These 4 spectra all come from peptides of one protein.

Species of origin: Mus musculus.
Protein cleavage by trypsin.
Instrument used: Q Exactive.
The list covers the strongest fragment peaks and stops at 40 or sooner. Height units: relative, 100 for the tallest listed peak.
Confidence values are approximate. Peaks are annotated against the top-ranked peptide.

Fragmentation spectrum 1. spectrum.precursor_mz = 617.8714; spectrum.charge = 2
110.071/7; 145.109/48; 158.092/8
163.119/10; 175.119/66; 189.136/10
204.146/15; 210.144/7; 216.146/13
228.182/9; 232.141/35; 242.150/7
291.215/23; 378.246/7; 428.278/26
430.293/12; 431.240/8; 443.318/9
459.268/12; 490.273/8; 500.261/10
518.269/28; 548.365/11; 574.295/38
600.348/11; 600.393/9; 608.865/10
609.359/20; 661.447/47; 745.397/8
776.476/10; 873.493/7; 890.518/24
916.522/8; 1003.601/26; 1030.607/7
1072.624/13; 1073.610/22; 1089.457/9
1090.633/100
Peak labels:
m/z 175.119: y1
m/z 548.365: y3
m/z 661.447: y4
m/z 776.476: y5
m/z 890.518: y6
m/z 1003.601: y7
m/z 232.141: b1
m/z 459.268: b3
m/z 574.295: b4
m/z 158.092: y1-NH3
m/z 430.293: y2-NH3
m/z 873.493: y6-NH3
m/z 204.146: a1
m/z 608.865: prec-H2O++
m/z 609.359: prec-NH3++
m/z 145.109: tag ion
First choice: (itraq4)-SLNDITK(itraq4)R, 99%

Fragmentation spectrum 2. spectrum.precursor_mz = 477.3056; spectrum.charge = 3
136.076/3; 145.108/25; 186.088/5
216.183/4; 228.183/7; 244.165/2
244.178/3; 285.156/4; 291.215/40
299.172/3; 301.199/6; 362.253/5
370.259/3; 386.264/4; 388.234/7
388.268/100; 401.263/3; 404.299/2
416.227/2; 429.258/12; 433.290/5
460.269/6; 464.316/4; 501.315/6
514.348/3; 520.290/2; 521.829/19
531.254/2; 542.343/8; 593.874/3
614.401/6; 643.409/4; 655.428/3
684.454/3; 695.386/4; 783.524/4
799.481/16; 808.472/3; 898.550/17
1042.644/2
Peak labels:
m/z 291.215: y1
m/z 388.268: y2
m/z 593.874: y8++
m/z 244.178: b1
m/z 301.199: b2
m/z 429.258: b3
m/z 542.343: b4
m/z 655.428: b5
m/z 464.316: b6++
m/z 1042.644: b7
m/z 521.829: b7++
m/z 370.259: y2-H2O
m/z 216.183: a1
m/z 401.263: a3
m/z 514.348: a4
m/z 186.088: int(GQ)
m/z 299.172: int(GQL)
m/z 388.234: int(K(itraq4)D)
m/z 501.315: int(LK(itraq4)D)
m/z 614.401: int(LLK(itraq4)D)
m/z 145.108: tag ion
First choice: (itraq4)-VGQLLK(itraq4)DPK(itraq4), 99%

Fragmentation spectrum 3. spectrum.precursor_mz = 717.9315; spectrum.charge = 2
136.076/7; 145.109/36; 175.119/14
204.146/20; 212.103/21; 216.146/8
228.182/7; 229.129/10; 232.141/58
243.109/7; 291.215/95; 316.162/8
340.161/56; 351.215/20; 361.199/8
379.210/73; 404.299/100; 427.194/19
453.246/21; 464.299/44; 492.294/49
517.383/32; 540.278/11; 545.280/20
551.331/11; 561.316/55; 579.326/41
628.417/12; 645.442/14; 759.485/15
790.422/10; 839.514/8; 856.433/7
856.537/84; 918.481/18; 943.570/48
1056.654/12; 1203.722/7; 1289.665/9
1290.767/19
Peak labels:
m/z 291.215: y1
m/z 404.299: y2
m/z 517.383: y3
m/z 645.442: y4
m/z 759.485: y5
m/z 856.537: y6
m/z 943.570: y7
m/z 1056.654: y8
m/z 1203.722: y9
m/z 232.141: b1
m/z 379.210: b2
m/z 492.294: b3
m/z 579.326: b4
m/z 790.422: b6
m/z 918.481: b7
m/z 628.417: y4-NH3
m/z 839.514: y6-NH3
m/z 361.199: b2-H2O
m/z 561.316: b4-H2O
m/z 204.146: a1
m/z 351.215: a2
m/z 464.299: a3
m/z 551.331: a4
m/z 212.103: int(PN)
m/z 243.109: int(NQ)
m/z 340.161: int(PNQ)
m/z 427.194: int(SPNQ)
m/z 453.246: int(PNQI)
m/z 145.109: tag ion
First choice: (itraq4)-SFLSPNQILK(itraq4), 99%

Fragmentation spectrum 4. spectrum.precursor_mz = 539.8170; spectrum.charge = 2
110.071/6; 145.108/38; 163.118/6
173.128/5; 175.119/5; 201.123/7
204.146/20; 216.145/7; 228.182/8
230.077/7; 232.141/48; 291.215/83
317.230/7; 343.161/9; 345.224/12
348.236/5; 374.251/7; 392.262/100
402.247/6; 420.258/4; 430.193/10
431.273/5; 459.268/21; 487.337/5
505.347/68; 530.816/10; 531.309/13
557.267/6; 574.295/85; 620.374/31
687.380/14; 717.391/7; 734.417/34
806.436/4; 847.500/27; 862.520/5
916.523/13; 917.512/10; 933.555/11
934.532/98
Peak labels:
m/z 291.215: y1
m/z 392.262: y2
m/z 505.347: y3
m/z 620.374: y4
m/z 734.417: y5
m/z 847.500: y6
m/z 232.141: b1
m/z 345.224: b2
m/z 459.268: b3
m/z 574.295: b4
m/z 687.380: b5
m/z 374.251: y2-H2O
m/z 487.337: y3-H2O
m/z 717.391: y5-NH3
m/z 557.267: b4-NH3
m/z 204.146: a1
m/z 317.230: a2
m/z 431.273: a3
m/z 530.816: prec-H2O++
m/z 531.309: prec-NH3++
m/z 230.077: int(ND)
m/z 343.161: int(LND)
m/z 145.108: tag ion
First choice: (itraq4)-SLNDITK(itraq4), 90%

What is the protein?
ATP synthase peripheral stalk subunit OSCP, mitochondrial (Atp5po, Q9DB20).

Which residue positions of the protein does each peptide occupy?
VGQLLKDPK (65-73), SLNDITK (91-97), SLNDITKR (91-98), SFLSPNQILK (163-172).

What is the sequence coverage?
Coverage = 27/213 residues = 13%.